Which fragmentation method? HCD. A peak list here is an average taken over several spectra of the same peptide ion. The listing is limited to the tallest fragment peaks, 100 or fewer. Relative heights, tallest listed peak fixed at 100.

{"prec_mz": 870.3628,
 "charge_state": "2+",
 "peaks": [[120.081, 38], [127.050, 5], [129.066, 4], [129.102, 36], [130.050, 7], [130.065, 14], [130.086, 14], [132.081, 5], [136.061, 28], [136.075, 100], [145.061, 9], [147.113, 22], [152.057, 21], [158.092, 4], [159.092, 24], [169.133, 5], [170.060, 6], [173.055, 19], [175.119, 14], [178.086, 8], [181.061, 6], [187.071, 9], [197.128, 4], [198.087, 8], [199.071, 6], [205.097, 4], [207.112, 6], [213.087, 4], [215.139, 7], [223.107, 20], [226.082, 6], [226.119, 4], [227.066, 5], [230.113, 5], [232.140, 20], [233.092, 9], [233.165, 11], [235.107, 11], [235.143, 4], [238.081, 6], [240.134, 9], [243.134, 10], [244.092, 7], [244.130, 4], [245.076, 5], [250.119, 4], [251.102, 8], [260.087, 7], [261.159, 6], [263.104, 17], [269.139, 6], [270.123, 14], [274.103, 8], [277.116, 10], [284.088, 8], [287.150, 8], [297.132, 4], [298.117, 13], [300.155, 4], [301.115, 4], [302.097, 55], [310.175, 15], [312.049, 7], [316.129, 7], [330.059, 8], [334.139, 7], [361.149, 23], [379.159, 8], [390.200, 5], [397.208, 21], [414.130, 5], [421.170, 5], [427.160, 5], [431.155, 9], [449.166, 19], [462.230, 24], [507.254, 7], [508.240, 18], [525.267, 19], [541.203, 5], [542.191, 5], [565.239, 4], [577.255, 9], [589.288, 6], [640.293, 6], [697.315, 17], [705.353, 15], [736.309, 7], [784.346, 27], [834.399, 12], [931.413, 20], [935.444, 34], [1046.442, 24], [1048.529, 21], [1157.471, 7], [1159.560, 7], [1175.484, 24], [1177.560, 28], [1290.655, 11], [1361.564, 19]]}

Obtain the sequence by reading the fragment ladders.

With m/z 870.3628 and charge 2+, the precursor has a neutral mass of 1738.711 Da.

We read the y series from the C-terminus, starting from water plus a proton (19.018):
y1 147.113: +128.095 = K
y2 310.175: +163.062 = Y
y3 397.208: +87.033 = S
y4 525.267: +128.059 = Q
y5 640.293: +115.026 = D
y6 697.315: +57.022 = G
y7 784.346: +87.031 = S
y8 931.413: +147.067 = F
y9 1046.442: +115.029 = D
y10 1175.484: +129.042 = E
y11 1361.564: +186.080 = W
Last y ion to whole peptide (MH+): 378.15 = a stretch of undetermined residues

The b-ion series, read from the N-terminus, with a start of 1.007 (one proton):
b2 251.102: +250.095 = maybe C + F, or S + Y; order not shown
b3 379.159: +128.057 = Q
b4 565.239: +186.080 = W

What the steps support is (250.095 Da)QWEDFSGDQSYK; they leave the rest open.

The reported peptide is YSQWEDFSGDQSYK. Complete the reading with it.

YS weighs 250.095, for the gap of 250.095.
Peptide mass: 1738.711 Da (calculated).

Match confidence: 99%
Assigned peaks: y1 (147.11) | y2 (310.18) | y3 (397.21) | y4 (525.27) | y5 (640.29) | y6 (697.32) | y7 (784.35) | y8 (931.41) | y9 (1046.44) | y10 (1175.48) | y11 (1361.56) | b2 (251.10) | b3 (379.16) | b4 (565.24) | y1-H2O (129.10) | y1-NH3 (130.09) | y4-H2O (507.25) | y4-NH3 (508.24) | y10-H2O (1157.47) | y12-H2O++ (736.31) | b2-H2O (233.09) | b3-H2O (361.15) | a2 (223.11) | internal-SGD (260.09) | internal-GDQ (301.12) | internal-WED (431.16) | F immonium (120.08) | Y immonium (136.08) | W immonium (159.09)